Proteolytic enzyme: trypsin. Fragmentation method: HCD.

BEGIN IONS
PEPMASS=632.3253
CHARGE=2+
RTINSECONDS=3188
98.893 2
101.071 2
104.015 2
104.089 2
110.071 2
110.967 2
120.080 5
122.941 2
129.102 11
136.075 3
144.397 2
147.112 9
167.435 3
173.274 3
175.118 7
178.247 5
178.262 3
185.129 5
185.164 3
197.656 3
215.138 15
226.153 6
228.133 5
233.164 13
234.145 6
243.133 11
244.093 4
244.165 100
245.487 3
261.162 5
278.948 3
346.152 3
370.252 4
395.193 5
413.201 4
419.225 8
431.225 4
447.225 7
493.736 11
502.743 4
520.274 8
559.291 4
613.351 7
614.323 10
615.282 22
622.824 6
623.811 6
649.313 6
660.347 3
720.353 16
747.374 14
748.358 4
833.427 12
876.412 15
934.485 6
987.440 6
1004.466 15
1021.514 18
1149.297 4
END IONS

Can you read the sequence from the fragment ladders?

From precursor m/z 632.3253 and charge 2+, the neutral mass comes to 1262.636 Da.

y ions, from the C-terminus, starting at water plus a proton (19.018):
y1 147.112: +128.094 = K
y2 234.145: +87.033 = S
y4 419.225: +185.080 = a gap (could be A + N, or G + Q, in either order)
y5 520.274: +101.049 = T
y6 649.313: +129.039 = E
y7 720.353: +71.040 = A
y8 833.427: +113.074 = L/I
y9 934.485: +101.058 = T
y10 1021.514: +87.029 = S
Last y ion to whole peptide (MH+): 242.13 = a gap (could be E + L/I, or K + N, in either order)

That gives <242.13>STLAET<185.080>SK; these steps do not settle the rest. L is written for L/I.

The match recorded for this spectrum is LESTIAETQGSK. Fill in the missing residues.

242.13: LE, 242.127 by calculation
185.080: QG, 185.080 by calculation
The peptide's calculated mass is 1262.635 Da.

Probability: 99%
Fragment annotation: Imm-Q = 101.071 | y1-18 = 129.102 | y1 = 147.112 | a2 = 215.138 | y2 = 234.145 | b2 = 243.133 | b4-18 = 413.201 | y4 = 419.225 | y10-17(2+) = 502.743 | y5 = 520.274 | precursor-17(2+) = 623.811 | y6 = 649.313 | y7 = 720.353 | y8 = 833.427 | y9 = 934.485 | y10 = 1021.514